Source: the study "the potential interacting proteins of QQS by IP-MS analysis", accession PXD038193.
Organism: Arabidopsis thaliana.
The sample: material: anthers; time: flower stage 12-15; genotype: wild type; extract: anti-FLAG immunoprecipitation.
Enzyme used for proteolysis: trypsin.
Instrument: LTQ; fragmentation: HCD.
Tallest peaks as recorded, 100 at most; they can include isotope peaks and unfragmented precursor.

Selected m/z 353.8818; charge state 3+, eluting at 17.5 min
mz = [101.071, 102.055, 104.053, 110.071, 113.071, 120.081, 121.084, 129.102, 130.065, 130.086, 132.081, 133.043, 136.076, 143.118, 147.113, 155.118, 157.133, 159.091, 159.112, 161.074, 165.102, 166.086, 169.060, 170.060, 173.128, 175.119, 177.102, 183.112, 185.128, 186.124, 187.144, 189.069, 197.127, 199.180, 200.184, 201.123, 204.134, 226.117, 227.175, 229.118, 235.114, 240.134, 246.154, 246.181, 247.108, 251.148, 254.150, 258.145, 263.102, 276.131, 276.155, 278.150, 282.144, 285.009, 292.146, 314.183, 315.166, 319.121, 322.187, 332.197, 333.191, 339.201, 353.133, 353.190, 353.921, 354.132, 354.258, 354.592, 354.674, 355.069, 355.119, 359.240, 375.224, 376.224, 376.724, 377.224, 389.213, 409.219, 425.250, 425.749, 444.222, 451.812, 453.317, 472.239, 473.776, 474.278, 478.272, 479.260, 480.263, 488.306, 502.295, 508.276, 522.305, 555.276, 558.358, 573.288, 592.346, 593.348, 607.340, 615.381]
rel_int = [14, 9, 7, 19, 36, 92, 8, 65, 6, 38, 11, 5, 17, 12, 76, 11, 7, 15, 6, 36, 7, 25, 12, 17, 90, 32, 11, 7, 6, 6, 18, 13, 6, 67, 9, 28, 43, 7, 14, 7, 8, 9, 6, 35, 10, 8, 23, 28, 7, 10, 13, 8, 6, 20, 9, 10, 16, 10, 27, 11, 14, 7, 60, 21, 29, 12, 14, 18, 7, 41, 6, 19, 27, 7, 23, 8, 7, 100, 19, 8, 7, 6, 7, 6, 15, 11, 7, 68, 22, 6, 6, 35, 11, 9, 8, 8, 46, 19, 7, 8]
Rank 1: IPPHLLNAGK
Conf.: almost certain, 99%
Could also be: none in contention
Elemental formula: C49H82N14O12; Monoisotopic mass: 1058.6237 Da; Precursor mass error: -0.1 ppm; Share of listed intensity explained: 20%; Bond coverage: 8 of 9; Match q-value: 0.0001; Observed mass: 1058.624 Da; Residues the ladder does not order: N7-A8
Fragment annotation: imm H at 110.071, y1-H2O at 129.102, y1-NH3 at 130.086, y1 at 147.113, y2-H2O at 186.124, y2 at 204.134, y3-NH3 at 258.145, y7++ at 376.724, y7++ isotope at 377.224, y4 at 389.213, y8++ at 425.250, y8++ isotope at 425.749, y9++ at 473.776, y9++ isotope at 474.278, y5 at 502.295, y6 at 615.381